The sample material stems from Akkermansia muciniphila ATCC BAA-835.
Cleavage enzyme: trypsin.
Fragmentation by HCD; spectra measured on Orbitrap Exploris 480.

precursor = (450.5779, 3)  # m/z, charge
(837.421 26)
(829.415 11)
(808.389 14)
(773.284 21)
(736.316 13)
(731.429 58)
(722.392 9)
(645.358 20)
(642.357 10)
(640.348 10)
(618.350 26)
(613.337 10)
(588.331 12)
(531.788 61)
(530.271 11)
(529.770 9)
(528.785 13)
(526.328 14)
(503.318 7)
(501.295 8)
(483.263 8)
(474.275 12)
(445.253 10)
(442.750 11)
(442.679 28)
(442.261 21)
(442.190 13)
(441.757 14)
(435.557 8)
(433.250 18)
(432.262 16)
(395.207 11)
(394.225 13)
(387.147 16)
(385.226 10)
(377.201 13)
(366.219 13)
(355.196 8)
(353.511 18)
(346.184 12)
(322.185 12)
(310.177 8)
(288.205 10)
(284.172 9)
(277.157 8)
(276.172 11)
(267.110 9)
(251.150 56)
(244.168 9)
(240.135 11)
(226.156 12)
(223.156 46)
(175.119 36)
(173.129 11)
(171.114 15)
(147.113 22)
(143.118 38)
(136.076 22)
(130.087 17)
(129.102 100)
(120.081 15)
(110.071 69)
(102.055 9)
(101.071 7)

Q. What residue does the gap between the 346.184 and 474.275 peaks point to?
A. They sit 128.091 apart, and that matches lysine (K) (residue mass 128.095).

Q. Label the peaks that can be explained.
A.
  531.788 y9++
  175.119 y1+
  837.421 y7+
  120.081 imm F
  474.275 y4+
  588.331 y10++
  346.184 y3+
  722.392 y6+
  483.263 y8++

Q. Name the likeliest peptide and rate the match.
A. SSLPKDTFKGNR (99%)

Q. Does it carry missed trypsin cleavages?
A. The count is 2, after K5 and K9.